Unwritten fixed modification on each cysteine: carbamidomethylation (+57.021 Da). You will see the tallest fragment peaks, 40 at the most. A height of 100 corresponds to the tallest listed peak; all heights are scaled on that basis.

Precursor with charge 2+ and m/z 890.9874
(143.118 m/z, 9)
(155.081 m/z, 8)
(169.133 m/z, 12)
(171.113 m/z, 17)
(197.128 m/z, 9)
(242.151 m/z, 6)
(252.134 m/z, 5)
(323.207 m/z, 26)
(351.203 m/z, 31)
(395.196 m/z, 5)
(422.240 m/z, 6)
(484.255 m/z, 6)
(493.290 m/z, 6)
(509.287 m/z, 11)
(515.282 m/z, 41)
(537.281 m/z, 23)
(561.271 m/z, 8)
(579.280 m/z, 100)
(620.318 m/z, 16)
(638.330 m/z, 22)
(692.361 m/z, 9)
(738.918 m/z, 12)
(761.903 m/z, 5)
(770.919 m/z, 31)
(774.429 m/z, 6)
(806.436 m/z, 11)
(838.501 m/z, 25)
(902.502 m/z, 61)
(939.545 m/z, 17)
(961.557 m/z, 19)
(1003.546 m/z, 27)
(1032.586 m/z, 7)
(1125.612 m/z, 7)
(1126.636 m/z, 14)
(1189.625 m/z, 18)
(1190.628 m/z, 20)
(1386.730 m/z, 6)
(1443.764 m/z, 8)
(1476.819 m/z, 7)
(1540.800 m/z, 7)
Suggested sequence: AVAPGPVWTPLIPSTM(+15.99)K
Certainty: 99%
Mass error: +0.5 ppm
Bond coverage: 8 of 16
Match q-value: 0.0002
Organism: Sordaria macrospora
Residues the ladder does not order: A1-V2, P4-V7, P10-L11, P13-S14, T15-K17
What each peak is: 143.118 (a2), 171.113 (b2), 242.151 (b3), 252.134 (internal PGP), 351.203 (internal PGPV), 395.196 (y3), 484.255 (internal PVWT), 515.282 (y5-CH4SO), 537.281 (internal PGPVW), 561.271 (y5-H2O), 579.280 (y5), 638.330 (internal PGPVWT), 692.361 (y6), 761.903 (y14-NH3++), 838.501 (y8-CH4SO), 902.502 (y8), 939.545 (y9-CH4SO), 1003.546 (y9), 1189.625 (y10), 1190.628 (y10 isotope)

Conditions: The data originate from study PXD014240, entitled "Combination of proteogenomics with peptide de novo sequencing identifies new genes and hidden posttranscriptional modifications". Sample origin: Sordaria macrospora. Recorded for this sample: strain: R19027 (wild type); genotype: wild type; genome: PRJNA391581; material: mycelium; time: 7 days; medium: BMM liquid medium; method: trypsin digestion, pH 8. The proteins were cleaved with trypsin.